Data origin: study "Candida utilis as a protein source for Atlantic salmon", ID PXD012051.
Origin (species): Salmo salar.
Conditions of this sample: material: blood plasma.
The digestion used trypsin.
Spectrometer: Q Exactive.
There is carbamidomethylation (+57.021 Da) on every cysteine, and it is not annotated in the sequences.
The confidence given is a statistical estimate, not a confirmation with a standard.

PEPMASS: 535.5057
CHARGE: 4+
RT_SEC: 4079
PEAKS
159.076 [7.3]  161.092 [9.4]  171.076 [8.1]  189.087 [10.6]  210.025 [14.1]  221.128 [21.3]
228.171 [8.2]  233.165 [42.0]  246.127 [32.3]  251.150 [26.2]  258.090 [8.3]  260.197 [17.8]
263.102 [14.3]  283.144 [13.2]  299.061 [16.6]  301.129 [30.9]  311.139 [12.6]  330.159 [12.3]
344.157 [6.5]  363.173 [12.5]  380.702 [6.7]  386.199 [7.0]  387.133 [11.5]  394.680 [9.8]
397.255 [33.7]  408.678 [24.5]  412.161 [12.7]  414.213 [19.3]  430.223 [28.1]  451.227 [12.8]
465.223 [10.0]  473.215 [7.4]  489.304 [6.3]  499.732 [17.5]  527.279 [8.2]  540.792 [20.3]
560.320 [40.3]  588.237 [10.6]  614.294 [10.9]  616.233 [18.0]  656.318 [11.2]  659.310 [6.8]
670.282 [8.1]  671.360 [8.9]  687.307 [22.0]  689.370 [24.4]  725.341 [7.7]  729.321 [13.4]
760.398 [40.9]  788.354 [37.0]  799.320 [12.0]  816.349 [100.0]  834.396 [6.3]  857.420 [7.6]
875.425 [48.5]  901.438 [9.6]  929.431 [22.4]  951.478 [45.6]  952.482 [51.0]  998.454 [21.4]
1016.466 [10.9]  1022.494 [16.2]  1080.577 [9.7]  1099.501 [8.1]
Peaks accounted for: 161.092 is int(ST-CO), 171.076 is int(ST-H2O), 189.087 is int(ST), 246.127 is a2, 251.150 is int(HL), 258.090 is int(PC), 260.197 is y2, 263.102 is int(FD), 301.129 is int(YH), 344.157 is b5^2+, 380.702 is y6^2+, 387.133 is int(PCE), 397.255 is y3, 408.678 is b6^2+, 414.213 is int(YHL), 430.223 is b3, 465.223 is b7^2+, 499.732 is b8-H2O^2+, 527.279 is b4, 560.320 is y4, 659.310 is a5, 670.282 is b5-NH3, 687.307 is b5, 760.398 is y6, 788.354 is a6, 799.320 is b6-NH3, 816.349 is b6, 857.420 is y7-H2O, 875.425 is y7, 901.438 is a7, 929.431 is b7, 998.454 is b8-H2O, 1016.466 is b8, 1022.494 is y8, 1099.501 is b9-H2O
Peptide call: CLRPCEISTFDAEYHLK, secure, 99%
Modified residues: only the fixed ones
Calculated monoisotopic mass: 2137.9925 Da
Intensity explained: 62%
Precursor neutral mass: 2137.994 Da